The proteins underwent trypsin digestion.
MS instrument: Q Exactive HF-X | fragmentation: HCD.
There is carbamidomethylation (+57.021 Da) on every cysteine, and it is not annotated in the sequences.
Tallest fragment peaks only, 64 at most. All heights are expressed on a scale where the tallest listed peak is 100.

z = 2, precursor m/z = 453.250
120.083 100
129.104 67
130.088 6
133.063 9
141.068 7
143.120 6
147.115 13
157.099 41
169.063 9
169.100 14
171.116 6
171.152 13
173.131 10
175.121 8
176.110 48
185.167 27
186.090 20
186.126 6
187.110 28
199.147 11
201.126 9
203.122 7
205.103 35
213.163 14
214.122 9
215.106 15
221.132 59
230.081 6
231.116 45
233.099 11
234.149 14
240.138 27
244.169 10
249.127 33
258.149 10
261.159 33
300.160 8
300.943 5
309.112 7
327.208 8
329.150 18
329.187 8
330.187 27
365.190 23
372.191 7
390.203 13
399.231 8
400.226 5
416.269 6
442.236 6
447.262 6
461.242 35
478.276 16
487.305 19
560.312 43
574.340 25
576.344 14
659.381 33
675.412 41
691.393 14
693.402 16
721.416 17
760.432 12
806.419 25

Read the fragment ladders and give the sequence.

The precursor ion at m/z 453.250 carries charge 2+, so its neutral mass is 904.485 Da.

y-ion series, C-terminus onward, starting at 19.018 (water plus a proton):
y1 147.115: +128.097 = K
y2 234.149: +87.034 = S
y3 365.190: +131.041 = M
y4 478.276: +113.086 = L/I
y6 691.393: +213.117 = a gap that could be G + R, or N + V
y7 806.419: +115.026 = D
Last y ion to MH+: 99.07 = V

The b series is read from the N-terminus and starts from a proton (1.007):
b2 215.106: +214.099 = a gap that could be D + V
b3 329.150: +114.044 = N

The complement of y 478.276 lies 99.07 from b 329.150: V

For the matched peptide, VDNVIMSK, the calculated mass is 904.469 Da. The ladders do not distinguish L from I.

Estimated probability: 0.99
Ion assignments: 129.10 (y_1-H2O+), 187.11 (a_2+), 806.42 (y_7+), 365.19 (y_3+), 329.15 (b_3+), 478.28 (y_4+), 215.11 (b_2+), 234.15 (y_2+), 691.39 (y_6+), 147.12 (y_1+), 327.21 (int. NVI), 130.09 (y_1-NH3+), 442.24 (int. DNVI)